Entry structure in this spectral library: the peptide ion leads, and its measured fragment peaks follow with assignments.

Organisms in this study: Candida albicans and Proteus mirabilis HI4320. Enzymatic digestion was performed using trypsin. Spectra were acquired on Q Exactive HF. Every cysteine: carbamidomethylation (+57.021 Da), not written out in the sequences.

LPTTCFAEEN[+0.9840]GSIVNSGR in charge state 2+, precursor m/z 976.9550
120.081:13 "immonium F" / 129.102:12 / 133.043:13 "immonium C(cam)" / 145.180:8 / 147.112:8 /
158.092:11 "y1-NH3" / 175.120:10 "y1" / 178.990:8 / 181.097:19 "internal PT-H2O" / 183.149:22 "a2" /
199.108:14 "internal PT" / 202.500:9 / 204.273:9 / 211.144:29 "b2" / 218.779:15 /
262.086:16 "internal TC" / 269.959:8 / 282.144:26 "internal PTT-H2O" / 282.467:8 / 300.154:10 "internal PTT" /
318.145:10 / 319.173:11 "y3" / 433.214:15 "y4" / 532.284:12 "y5" / 579.263:10 /
789.417:100 "y8" / 904.444:43 "y9" / 907.810:9 / 1033.482:31 "y10" / 1162.531:22 "y11" /
1233.557:36 "y12" / 1380.628:21 "y13"
ID confidence: firm, 99%

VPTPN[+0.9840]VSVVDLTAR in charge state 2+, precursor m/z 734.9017
120.081:6 / 126.092:3 / 129.102:6 / 136.076:8 / 153.102:4 /
155.081:5 / 158.093:4 "y1-NH3" / 167.082:7 / 169.134:43 "a2" / 171.113:31 "internal PT-CO" /
175.119:18 "y1" / 181.097:11 "internal PT-H2O" / 184.109:3 / 186.124:5 / 187.108:13 "internal VS" /
197.128:54 "b2" / 199.108:36 "internal PT" / 209.092:3 / 212.103:36 / 213.087:32 "internal PN[+0.9840]" /
229.120:5 "internal DL" / 236.139:4 / 246.156:5 "y2" / 254.150:10 / 266.149:7 /
283.177:4 / 284.160:19 / 295.138:4 / 296.123:3 / 298.176:20 "b3" /
302.843:3 / 311.171:15 / 312.154:21 "internal PN[+0.9840]V" / 330.175:5 "y3-NH3" / 347.204:6 "y3" /
363.168:3 / 380.193:5 / 381.178:6 / 383.193:4 / 411.187:4 "internal PTPN[+0.9840]" /
460.288:69 "y4" / 470.262:4 / 480.246:5 / 498.255:4 "internal PN[+0.9840]VSV" / 510.256:8 "b5" /
575.317:20 "y5" / 586.320:23 "y11++" / 597.327:3 "internal PN[+0.9840]VSVV" / 674.384:39 "y6" / 712.348:5 /
773.455:20 "y7" / 860.484:100 "y8" / 959.553:60 "y9" / 1056.568:5 "y10-H2O" / 1058.544:3 /
1073.597:11 / 1074.580:47 "y10" / 1153.617:7 "y11-H2O" / 1154.606:4 "y11-NH3" / 1170.645:28 /
1171.639:63 "y11" / 1228.658:3 / 1271.685:7 / 1272.682:11 "y12"
ID confidence: firm, 98%

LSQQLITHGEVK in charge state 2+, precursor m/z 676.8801
120.081:8 / 128.082:6 / 129.066:13 / 129.102:32 "y1-H2O" / 130.087:29 "y1-NH3" /
136.062:84 / 146.092:10 / 147.113:38 "y1" / 152.057:100 / 152.070:7 /
153.040:12 / 155.118:7 / 173.128:20 "a2" / 175.119:17 / 181.061:9 /
183.113:9 "b2-H2O" / 195.087:11 / 198.087:8 / 200.139:20 / 201.123:17 "b2" /
214.154:9 / 216.099:26 / 228.134:10 / 228.171:6 "y2-H2O" / 232.084:8 /
239.114:25 / 240.097:19 / 242.150:6 / 246.181:28 "y2" / 250.094:7 /
257.124:24 / 311.172:19 "b3-H2O" / 312.049:27 / 324.130:17 "internal HGE" / 327.131:9 /
329.182:9 "b3" / 330.059:10 / 344.158:20 "internal SQQ" / 346.208:9 / 348.072:8 /
352.200:7 "internal ITH" / 353.183:14 / 410.026:9 / 423.196:14 "internal HGEV" / 425.177:20 "internal THGE" /
428.037:9 / 432.247:40 "y4" / 457.241:20 "b4" / 465.285:7 "internal LITH" / 524.248:14 /
538.262:15 / 568.315:7 "y10-NH3++" / 569.304:39 "y5" / 637.330:12 / 651.342:11 /
670.350:65 "y6" / 750.412:7 / 762.381:10 / 783.434:49 "y7" / 896.524:32 "y8" /
1007.560:20 "y9-NH3" / 1008.551:8 / 1024.577:12 "y9" / 1135.597:7 "y10-NH3"
ID confidence: firm, 99%